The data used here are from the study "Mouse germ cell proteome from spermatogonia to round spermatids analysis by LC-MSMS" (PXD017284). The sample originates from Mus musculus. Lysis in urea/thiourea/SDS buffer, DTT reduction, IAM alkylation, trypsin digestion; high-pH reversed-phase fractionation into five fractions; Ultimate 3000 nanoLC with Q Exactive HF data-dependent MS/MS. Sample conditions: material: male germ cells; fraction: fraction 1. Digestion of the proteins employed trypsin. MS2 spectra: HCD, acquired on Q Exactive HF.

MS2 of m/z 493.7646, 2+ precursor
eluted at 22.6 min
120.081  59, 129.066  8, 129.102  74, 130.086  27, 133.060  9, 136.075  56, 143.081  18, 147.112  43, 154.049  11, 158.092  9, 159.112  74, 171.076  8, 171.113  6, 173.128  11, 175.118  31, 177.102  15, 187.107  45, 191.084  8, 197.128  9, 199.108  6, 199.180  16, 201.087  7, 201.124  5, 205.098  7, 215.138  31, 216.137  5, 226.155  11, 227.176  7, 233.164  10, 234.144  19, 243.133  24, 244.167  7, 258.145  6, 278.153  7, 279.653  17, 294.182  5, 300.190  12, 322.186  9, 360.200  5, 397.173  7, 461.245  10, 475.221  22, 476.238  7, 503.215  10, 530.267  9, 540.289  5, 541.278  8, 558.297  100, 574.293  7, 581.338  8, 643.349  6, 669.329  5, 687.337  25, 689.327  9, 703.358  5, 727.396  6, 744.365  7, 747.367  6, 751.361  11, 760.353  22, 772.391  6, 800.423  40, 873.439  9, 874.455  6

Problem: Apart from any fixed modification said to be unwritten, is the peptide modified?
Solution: Negative.

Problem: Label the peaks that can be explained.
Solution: y1 = 175.118, y3 = 360.200, y4 = 461.245, y5 = 558.297, y5++ = 279.653, y6 = 687.337, y7 = 800.423, b2 = 187.107, b3 = 300.190, y1-NH3 = 158.092, y5-H2O = 540.289, y6-H2O = 669.329, a2 = 159.112

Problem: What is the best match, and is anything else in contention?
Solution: {"SVLEPTQGR": 0.99}

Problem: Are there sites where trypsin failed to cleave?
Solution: None were missed.

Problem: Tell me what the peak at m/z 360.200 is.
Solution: Ion: y3. m/z: 360.200. Corresponds to the last 3 residues (QGR), charge 1+.